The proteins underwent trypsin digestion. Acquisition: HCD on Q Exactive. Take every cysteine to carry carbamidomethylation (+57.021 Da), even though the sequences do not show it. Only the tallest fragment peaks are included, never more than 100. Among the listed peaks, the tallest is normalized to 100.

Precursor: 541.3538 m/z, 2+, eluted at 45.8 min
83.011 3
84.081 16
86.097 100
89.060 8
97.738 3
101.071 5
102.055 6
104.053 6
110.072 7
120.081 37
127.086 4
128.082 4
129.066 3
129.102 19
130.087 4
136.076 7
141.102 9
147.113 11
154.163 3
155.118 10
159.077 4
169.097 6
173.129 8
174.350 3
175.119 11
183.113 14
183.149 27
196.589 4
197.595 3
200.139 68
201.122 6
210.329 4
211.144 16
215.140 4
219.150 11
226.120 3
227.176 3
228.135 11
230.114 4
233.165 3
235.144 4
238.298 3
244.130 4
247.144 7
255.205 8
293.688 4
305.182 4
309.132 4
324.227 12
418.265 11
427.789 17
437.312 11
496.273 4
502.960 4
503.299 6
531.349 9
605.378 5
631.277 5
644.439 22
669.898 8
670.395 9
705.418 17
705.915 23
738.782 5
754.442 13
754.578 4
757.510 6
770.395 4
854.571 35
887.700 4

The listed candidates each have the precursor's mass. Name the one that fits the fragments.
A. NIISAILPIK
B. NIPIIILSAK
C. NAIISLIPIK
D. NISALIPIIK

Option B: NIPIIILSAK. The b and y ion matches total 4 for A, 8 for B, 1 for C and 4 for D.

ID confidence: secure, 99%
What each peak is:
* 84.081 = imm(K-NH3)
* 86.097 = imm(L/I)
* 129.102 = y_1-H2O
* 130.087 = y_1-NH3
* 147.113 = y_1
* 159.077 = int(SA)
* 183.149 = int(IP-CO)
* 200.139 = a_2
* 201.122 = y_2-NH3
* 211.144 = int(IP)
* 227.176 = int(II)
* 228.135 = b_2
* 305.182 = y_3
* 324.227 = int(IPI)
* 418.265 = y_4
* 427.789 = y_8++
* 437.312 = int(IPII)
* 531.349 = y_5
* 644.439 = y_6
* 854.571 = y_8